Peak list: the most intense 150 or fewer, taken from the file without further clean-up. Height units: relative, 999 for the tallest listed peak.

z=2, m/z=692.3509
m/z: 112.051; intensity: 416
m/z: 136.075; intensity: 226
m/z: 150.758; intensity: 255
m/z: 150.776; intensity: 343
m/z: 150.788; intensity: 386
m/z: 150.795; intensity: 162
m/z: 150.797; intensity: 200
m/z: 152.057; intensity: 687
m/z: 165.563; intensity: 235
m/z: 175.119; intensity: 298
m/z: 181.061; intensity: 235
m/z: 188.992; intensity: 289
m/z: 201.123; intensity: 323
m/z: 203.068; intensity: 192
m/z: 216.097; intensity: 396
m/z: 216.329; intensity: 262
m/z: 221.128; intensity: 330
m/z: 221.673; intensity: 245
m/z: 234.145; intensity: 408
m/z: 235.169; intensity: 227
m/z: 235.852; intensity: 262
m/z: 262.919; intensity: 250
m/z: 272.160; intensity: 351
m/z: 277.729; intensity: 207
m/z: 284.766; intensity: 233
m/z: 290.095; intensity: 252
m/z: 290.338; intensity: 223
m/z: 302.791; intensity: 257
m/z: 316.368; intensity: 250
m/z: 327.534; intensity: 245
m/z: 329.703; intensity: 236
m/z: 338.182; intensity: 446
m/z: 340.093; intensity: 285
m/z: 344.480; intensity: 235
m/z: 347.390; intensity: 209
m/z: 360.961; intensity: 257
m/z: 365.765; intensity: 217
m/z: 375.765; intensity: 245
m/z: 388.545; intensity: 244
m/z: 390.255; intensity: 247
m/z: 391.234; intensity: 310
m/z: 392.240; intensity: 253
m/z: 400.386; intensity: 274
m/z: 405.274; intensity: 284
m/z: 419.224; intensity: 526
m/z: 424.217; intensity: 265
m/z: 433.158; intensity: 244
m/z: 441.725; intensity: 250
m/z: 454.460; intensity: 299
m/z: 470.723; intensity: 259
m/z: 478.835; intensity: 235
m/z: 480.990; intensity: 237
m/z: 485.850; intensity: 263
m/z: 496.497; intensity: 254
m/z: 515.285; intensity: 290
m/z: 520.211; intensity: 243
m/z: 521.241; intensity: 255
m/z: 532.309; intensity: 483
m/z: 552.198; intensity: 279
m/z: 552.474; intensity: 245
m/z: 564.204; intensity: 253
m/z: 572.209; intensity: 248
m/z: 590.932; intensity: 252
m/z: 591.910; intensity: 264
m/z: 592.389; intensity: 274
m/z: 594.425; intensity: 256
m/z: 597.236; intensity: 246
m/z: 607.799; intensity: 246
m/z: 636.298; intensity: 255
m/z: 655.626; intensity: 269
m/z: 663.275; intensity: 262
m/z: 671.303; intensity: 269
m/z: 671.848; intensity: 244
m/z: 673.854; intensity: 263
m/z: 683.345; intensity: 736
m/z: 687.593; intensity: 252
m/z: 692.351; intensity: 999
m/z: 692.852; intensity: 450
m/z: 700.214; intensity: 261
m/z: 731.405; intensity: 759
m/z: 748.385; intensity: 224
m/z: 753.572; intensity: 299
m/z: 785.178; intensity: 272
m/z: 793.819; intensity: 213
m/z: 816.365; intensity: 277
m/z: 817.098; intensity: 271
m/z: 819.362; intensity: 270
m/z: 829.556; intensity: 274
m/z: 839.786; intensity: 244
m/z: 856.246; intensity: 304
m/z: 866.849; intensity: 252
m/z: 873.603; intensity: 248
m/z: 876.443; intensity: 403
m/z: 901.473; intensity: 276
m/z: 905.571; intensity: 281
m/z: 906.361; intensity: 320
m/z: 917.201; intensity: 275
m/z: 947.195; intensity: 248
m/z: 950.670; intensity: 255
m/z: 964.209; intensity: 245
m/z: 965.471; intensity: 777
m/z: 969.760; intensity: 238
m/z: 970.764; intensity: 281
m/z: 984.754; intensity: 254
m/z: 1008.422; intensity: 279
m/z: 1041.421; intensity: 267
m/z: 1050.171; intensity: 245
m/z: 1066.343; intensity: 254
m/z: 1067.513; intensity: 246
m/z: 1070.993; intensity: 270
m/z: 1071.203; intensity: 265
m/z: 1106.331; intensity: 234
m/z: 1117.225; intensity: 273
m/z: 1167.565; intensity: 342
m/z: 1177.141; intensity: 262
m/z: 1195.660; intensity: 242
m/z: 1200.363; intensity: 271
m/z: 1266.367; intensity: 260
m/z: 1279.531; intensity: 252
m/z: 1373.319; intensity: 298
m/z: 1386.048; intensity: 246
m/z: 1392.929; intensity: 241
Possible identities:
* LGTFSM(ox)AQLGQSK (prob. 90%)
Modified residues: oxidation on M6
Intensity explained: 18%
Bond coverage: 6 of 12
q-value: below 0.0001
Fragment assignments: y2 at 234.15; b3 at 272.16; a4 at 391.23; b4 at 419.22; y5-17 at 515.29; y5 at 532.31; p-18^2+ at 683.35; p^2+ at 692.35; p^2+ M+1 at 692.85; y7 at 731.41; y9-64 at 901.47; b9 at 965.47

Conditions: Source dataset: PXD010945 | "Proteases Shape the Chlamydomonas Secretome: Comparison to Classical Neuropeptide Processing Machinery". The sample was sourced from Chlamydomonas reinhardtii. Recorded for this sample: material: soluble secretome of mating gametes; extract: SDS-PAGE gel slice, tryptic digest. Peptides were produced with trypsin as the protease. For these measurements the instrument was Orbitrap Fusion.